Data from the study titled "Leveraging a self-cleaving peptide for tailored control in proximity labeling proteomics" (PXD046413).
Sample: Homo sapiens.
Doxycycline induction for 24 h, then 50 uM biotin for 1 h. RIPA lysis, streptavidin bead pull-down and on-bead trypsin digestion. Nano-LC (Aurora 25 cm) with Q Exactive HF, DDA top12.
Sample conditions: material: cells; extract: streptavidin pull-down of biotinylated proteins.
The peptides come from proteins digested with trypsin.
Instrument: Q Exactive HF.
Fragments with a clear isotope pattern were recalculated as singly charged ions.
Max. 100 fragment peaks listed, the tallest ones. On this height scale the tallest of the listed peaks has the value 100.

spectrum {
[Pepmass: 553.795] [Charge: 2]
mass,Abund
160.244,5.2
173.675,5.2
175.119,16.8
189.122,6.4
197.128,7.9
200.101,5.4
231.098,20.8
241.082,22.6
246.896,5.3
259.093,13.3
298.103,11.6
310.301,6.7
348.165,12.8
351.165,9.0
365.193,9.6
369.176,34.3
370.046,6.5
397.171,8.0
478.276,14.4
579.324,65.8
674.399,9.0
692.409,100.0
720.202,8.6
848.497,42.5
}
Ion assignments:
m/z 175.12: y1
m/z 365.19: y2
m/z 478.28: y3
m/z 579.32: y4
m/z 692.41: y5
m/z 848.50: y7
m/z 259.09: b2
m/z 348.17: y2-NH3
m/z 674.40: y5-H2O
m/z 241.08: b2-H2O
m/z 298.10: b3-H2O
m/z 397.17: b4-H2O
m/z 231.10: a2
Putative IDs:
1. EEGVLTLW(kyn)R [90%]
Calculated monoisotopic mass: 1105.5768 Da; Share of listed intensity explained: 78%; Protein match: Mitochondrial 2-oxoglutarate/malate carrier protein (SLC25A11, Q02978); Position in protein: 174-182; Organism: Homo sapiens; Neutral mass: 1105.575 Da